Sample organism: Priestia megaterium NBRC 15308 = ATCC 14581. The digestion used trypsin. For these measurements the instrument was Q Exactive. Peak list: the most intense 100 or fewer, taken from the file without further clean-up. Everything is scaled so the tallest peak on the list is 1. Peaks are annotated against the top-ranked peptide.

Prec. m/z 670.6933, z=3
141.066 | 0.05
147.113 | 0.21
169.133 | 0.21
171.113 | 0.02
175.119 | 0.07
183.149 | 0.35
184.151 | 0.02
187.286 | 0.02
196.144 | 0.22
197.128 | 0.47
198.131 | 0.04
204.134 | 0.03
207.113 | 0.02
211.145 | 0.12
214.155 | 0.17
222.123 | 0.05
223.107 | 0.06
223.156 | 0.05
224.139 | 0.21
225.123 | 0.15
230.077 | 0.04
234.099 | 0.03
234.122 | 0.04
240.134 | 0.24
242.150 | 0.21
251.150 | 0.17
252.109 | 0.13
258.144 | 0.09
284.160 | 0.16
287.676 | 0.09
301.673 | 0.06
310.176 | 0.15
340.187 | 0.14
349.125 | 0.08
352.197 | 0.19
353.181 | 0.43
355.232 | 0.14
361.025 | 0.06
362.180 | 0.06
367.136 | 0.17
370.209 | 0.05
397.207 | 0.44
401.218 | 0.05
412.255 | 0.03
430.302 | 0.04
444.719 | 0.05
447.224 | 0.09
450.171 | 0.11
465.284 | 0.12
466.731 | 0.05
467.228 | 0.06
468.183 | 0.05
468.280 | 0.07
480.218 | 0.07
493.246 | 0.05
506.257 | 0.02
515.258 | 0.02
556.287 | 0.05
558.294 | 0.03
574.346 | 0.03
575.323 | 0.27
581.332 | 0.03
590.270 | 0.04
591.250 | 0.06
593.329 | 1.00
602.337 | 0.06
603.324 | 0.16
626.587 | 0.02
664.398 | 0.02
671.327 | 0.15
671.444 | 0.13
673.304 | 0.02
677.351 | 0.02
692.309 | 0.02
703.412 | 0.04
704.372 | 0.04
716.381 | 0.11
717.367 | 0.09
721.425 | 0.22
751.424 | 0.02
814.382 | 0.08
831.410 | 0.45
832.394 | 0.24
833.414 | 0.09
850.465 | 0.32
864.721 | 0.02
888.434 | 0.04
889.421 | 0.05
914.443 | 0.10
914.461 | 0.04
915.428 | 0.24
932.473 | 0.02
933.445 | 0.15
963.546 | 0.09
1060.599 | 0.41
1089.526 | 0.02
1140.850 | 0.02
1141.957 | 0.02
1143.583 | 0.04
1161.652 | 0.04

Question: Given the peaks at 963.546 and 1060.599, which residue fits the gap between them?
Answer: It works out to 97.053, which fits proline (P) (residue mass 97.053).

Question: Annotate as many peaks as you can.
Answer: y5 (593.329), internal-PV (197.128), b7-H2O (831.410), y3 (397.207), b3-NH3 (353.181), y9 (1060.599), internal-PI-CO (183.149), y7 (850.465), y5-H2O (575.323), internal-EK-H2O (240.134), b7-NH3 (832.394), y6 (721.425), b2 (242.150), b2-H2O (224.139), y1 (147.113), internal-PV-CO (169.133), b3-H2O (352.197), internal-LH (251.150), internal-HND (367.136), a2 (214.155), internal-PVS (284.160), b5-NH3 (603.324), y2 (310.176), b8-NH3 (933.445), b2-NH3 (225.123), internal-LQL (355.232), internal-PIE (340.187), internal-HN (252.109), b4-H2O (465.284), internal-PI (211.145), b6-H2O (716.381), y8 (963.546), internal-EK (258.144), b6-NH3 (717.367), internal-PVSY (447.224), internal-PIEK (468.280), internal-LHND (480.218), b8-NH3++ (467.228), b5-H2O (602.337), b5-H2O++ (301.673), internal-HNDT (468.183), b8-H2O++ (466.731), internal-LH-CO (223.156), b3 (370.209), internal-PV isotope (198.131), internal-ND (230.077), b10-NH3 (1143.583), y10 (1161.652), y6-H2O (703.412), internal-KPVS (412.255), y10++ (581.332), internal-PIEKPV (664.398), b16++ (932.473), b9-H2O++ (515.258), internal-PI-CO isotope (184.151)

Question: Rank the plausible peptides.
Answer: QLQLHNDTPIEKPVSYK [99%]

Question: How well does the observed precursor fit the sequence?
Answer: The expected m/z is 670.6933, making the error -0.1 ppm.